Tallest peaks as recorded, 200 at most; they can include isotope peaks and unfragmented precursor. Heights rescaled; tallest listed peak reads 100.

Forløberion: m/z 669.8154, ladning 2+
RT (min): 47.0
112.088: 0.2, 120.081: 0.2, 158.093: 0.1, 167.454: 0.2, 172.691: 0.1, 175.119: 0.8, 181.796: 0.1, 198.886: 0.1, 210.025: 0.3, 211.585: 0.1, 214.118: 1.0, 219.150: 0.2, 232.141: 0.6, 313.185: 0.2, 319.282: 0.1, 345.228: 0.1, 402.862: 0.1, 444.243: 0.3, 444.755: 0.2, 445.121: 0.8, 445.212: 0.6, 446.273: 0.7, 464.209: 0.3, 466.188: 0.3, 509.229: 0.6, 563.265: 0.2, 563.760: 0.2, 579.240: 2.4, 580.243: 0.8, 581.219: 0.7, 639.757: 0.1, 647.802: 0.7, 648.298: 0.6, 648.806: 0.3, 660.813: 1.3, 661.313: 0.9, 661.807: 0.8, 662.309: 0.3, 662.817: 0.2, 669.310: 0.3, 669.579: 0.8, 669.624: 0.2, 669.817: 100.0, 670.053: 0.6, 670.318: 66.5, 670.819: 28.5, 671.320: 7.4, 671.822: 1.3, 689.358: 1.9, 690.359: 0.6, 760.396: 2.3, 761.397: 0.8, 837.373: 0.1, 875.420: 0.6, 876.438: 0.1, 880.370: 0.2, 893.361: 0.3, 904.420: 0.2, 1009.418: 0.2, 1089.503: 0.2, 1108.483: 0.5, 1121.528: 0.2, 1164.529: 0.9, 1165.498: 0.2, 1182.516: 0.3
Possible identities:
  VNVEDAGGETLGR and a sodium ion in place of a proton (+21.982 Da), position not fixed by the fragments [fairly confident]
Measured neutral mass: 1337.616 Da
Identified fragments:
precursor(2+) 669.817
precursor(2+)+i 670.318
precursor(2+)+2i 670.819
precursor(2+)+3i 671.320
b5 579.240
y8 760.396
y7 689.358
precursor-H2O(2+) 660.813
b2 214.118
precursor-H2O(2+)+i 661.313
y8+i 761.397
y1 175.119
b5+i 580.243
y4 446.273
y2 232.141
y9 875.420
y7+i 690.359
y11-NH3 1108.483
b9 893.361
b4 464.209
b3 313.185
y11(2+) 563.265
y10-NH3 1009.418
immonium R-NH3 112.088
y1-NH3 158.093
y3 345.228

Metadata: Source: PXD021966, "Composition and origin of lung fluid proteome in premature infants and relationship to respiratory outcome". The specimen is from Homo sapiens. Sample details: material: tracheal aspirate; clinical group: intubated premature infant with lung injury. Peptides were produced with trypsin as the protease. Peptides were fragmented with HCD and the spectra were recorded on Q Exactive.